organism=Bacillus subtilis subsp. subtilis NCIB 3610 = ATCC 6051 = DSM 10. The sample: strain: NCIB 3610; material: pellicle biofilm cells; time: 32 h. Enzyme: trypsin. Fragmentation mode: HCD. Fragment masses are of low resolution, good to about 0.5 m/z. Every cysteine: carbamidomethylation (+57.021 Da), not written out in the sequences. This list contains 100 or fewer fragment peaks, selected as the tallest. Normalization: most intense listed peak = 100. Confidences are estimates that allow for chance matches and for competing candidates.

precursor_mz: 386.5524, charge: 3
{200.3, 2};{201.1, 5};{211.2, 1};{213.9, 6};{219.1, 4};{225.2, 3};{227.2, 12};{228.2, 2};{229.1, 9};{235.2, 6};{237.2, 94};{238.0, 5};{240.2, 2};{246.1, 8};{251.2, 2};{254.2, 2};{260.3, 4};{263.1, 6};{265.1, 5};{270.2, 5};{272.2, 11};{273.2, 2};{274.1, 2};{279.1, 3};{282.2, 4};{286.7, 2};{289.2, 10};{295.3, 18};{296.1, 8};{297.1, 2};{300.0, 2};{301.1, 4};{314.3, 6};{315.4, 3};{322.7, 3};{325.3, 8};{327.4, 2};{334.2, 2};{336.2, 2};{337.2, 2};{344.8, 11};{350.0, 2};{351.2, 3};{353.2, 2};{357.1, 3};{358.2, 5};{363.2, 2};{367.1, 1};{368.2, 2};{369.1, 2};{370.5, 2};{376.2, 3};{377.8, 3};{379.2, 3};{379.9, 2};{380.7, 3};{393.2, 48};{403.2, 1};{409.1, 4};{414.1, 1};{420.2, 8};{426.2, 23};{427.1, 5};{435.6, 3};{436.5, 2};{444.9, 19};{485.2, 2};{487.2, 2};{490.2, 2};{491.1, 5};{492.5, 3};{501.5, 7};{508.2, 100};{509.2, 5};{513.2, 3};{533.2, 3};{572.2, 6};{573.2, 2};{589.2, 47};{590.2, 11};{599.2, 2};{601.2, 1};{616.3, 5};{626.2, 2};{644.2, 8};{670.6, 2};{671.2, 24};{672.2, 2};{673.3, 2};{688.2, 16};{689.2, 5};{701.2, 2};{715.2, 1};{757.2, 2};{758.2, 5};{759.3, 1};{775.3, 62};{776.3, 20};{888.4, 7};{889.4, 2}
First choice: GVLLSVYHNR - confident, 99%
Mods: none
Mass error: +0.1 ppm
Share of listed intensity explained: 36%
Measured neutral mass: 1156.635 Da
Order not shown by the fragments: G1-L3, N9-R10
Marked peaks:
y2 289.2
y4(2+) 295.3
y5(2+) 344.8
y3-NH3 409.1
y3 426.2
y3+i 427.1
y7(2+) 444.9
y4-NH3 572.2
y4-NH3+i 573.2
y4 589.2
y4+i 590.2
y5-NH3 671.2
y5-NH3+i 672.2
y5 688.2
y5+i 689.2
y6 775.3
y6+i 776.3
y7 888.4
y7+i 889.4